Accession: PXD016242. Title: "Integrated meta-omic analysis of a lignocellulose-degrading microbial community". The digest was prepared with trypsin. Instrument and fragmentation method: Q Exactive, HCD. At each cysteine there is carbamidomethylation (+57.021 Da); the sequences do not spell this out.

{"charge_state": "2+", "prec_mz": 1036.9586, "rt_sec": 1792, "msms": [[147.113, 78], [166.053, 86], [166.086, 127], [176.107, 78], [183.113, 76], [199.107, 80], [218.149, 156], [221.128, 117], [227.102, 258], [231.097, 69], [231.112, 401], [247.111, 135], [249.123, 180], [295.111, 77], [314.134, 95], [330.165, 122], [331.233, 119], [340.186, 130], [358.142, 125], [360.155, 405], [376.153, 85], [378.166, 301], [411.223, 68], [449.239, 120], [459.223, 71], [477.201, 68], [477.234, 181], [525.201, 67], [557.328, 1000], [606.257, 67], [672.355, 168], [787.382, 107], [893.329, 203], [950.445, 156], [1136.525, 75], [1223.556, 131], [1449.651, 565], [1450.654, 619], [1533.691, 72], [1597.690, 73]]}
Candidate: FTEVM(+15.99)PESWYDDPEIAK
Probability: 0.99
Modified residues: oxidation on M5; Matched intensity: 88%; Observed mass: 2071.903 Da; Order not shown by the fragments: F1-T2, P6-E7, P13-E14
Assignments:
  147.113 y1
  199.107 internal-PE-CO
  218.149 y2
  221.128 a2
  227.102 internal-PE
  231.097 internal-TE
  231.112 b2-H2O
  247.111 internal-VM(+15.99)
  249.123 b2
  314.134 internal-PES
  330.165 internal-TEV
  331.233 y3
  340.186 internal-PEI
  358.142 internal-EVM(+15.99)-H2O
  360.155 b3-H2O
  376.153 internal-EVM(+15.99)
  378.166 b3
  411.223 internal-PEIA
  449.239 a4
  459.223 b4-H2O
  477.201 internal-TEVM(+15.99)
  477.234 b4
  557.328 y5
  606.257 b5-H2O
  672.355 y6
  787.382 y7
  950.445 y8
  1136.525 y9
  1223.556 y10
  1449.651 y12
  1450.654 y12 M+1